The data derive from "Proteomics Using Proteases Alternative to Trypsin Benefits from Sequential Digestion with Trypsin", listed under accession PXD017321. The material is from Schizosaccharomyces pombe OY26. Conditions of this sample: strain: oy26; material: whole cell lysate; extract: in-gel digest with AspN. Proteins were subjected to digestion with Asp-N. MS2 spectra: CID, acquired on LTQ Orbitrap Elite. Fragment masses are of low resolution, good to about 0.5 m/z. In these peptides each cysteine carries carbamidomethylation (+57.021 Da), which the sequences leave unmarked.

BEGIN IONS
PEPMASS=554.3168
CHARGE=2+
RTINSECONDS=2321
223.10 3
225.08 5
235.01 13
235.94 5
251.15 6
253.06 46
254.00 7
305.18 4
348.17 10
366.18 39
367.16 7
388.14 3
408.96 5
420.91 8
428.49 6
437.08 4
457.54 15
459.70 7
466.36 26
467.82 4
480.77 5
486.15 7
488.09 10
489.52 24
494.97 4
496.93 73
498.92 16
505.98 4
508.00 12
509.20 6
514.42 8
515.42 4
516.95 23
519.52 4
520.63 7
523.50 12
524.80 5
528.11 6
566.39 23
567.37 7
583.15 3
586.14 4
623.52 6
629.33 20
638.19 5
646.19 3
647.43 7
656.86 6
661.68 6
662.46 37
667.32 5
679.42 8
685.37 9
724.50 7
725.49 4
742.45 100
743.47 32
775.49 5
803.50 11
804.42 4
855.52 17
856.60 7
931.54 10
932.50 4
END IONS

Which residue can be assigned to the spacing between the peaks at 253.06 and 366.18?
That is a gap of 113.12, so it matches leucine or isoleucine (L/I) (residue mass 113.08).

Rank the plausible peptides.
DHIPRAIKTG
Assignment confidence: 0.99
Next best: nothing close

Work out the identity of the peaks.
742.45 = y7, 496.93 = y9++, 253.06 = b2, 366.18 = b3, 743.47 = y7 iso1, 466.36 = b8++, 516.95 = b9++, 855.52 = y8, 235.01 = b2-H2O, 803.50 = b7, 348.17 = b3-H2O, 931.54 = b8, 724.50 = y7-H2O, 856.60 = y8 iso1, 367.16 = b3 iso1, 225.08 = a2, 775.49 = a7, 932.50 = b8 iso1, 305.18 = y3, 804.42 = b7 iso1